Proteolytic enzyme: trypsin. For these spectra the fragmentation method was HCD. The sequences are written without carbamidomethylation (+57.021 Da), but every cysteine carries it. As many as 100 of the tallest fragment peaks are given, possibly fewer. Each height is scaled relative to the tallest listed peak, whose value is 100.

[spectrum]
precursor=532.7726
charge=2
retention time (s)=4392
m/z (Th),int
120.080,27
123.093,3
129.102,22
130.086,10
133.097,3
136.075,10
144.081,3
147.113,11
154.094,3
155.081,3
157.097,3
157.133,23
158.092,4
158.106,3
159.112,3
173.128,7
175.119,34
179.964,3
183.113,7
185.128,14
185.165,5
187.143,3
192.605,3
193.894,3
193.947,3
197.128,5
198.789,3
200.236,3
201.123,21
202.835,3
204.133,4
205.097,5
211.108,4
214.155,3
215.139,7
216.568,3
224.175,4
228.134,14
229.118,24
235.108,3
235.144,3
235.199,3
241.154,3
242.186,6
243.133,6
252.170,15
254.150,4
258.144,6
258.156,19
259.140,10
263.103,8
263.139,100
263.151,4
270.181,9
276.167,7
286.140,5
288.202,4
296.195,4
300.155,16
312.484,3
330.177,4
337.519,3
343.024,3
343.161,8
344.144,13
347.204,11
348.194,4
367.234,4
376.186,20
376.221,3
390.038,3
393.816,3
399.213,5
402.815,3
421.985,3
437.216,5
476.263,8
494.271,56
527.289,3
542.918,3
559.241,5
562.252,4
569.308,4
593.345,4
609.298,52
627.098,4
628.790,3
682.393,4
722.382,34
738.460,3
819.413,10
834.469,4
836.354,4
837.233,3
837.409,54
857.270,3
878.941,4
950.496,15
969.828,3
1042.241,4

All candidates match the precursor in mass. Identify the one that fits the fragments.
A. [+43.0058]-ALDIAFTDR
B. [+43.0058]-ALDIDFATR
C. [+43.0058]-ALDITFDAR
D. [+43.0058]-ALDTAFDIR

Choose B, [+43.0058]-ALDIDFATR. For the b and y ions, the match counts are 8 for A, 10 for B, 7 for C and 7 for D.

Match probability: 99%
Fragment matches: 120.080 (imm F); 158.092 (y1-NH3+); 175.119 (y1+); 228.134 (b2+); 258.156 (y2-H2O+); 259.140 (y2-NH3+); 276.167 (y2+); 330.177 (y3-NH3+); 343.161 (b3+); 344.144 (internal DID); 347.204 (y3+); 376.186 (internal IDF); 476.263 (y4-H2O+); 494.271 (y4+); 609.298 (y5+); 722.382 (y6+); 837.409 (y7+); 950.496 (y8+)